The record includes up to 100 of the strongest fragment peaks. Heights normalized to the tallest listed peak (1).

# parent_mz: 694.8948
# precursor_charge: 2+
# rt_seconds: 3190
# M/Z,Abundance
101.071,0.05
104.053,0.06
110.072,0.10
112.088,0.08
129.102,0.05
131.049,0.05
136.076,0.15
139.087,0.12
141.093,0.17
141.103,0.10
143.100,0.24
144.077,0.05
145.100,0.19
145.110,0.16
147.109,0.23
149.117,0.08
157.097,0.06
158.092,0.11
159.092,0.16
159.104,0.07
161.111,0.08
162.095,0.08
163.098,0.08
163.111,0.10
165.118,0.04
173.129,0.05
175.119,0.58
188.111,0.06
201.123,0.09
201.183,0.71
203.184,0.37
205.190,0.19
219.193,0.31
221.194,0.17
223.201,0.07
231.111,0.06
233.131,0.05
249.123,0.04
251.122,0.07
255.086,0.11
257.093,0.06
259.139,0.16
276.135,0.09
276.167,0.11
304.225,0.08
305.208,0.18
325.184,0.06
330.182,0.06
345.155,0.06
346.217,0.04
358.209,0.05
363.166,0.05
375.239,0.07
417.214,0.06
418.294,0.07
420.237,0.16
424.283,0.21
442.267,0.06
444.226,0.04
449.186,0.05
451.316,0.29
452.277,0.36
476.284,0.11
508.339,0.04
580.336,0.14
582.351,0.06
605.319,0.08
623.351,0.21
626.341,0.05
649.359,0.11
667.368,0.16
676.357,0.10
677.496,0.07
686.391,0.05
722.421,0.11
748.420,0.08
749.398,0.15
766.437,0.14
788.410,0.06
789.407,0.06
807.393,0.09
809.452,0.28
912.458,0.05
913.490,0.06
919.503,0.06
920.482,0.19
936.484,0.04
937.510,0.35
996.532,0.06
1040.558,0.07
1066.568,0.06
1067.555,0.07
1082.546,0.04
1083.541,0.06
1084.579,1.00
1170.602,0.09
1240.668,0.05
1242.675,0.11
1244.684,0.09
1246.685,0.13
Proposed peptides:
1. [iTRAQ8plex]-FQSVFTVTR: 99%
Formula: C57[13C]7H101N16[15N]O17; Precursor mass error: -1.2 ppm; Protein match: Complement C1q subcomponent subunit C (C1QC, P02747); Location: 118-126; Order taken from the database: none
Fragment annotation: 175.119 y1, 452.277 b1, 937.510 y8, 809.452 y7, 623.351 y5, 424.283 a1, 920.482 y8-NH3, 259.139 y2-NH3, 667.368 b3, 766.437 b4, 580.336 b2, 158.092 y1-NH3, 276.167 y2, 722.421 y6, 649.359 b3-H2O, 476.284 y4, 112.088 immonium R-NH3, 375.239 y3, 919.503 y8-H2O, 686.391 precursor-NH3(2+), 101.071 immonium Q, 358.209 y3-NH3

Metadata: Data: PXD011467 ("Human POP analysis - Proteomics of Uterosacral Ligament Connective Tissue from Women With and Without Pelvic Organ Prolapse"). Organism of origin: Homo sapiens. Protease for the digest: trypsin. The spectra were recorded on Q Exactive.